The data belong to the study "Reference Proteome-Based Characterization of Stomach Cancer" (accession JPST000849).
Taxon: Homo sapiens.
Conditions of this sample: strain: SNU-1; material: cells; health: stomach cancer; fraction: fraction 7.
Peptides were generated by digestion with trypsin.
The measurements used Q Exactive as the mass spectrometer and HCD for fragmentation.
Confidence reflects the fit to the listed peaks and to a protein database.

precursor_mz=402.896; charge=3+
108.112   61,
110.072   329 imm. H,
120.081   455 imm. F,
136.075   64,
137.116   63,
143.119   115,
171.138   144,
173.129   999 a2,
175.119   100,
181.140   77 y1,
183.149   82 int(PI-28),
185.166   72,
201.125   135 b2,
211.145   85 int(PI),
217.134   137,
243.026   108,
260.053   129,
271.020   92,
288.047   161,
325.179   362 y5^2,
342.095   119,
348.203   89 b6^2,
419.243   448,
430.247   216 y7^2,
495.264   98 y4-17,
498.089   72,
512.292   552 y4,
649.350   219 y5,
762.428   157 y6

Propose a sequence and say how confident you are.
SIFPIHPSFR[Label:13C(6)] [almost certain, 99%]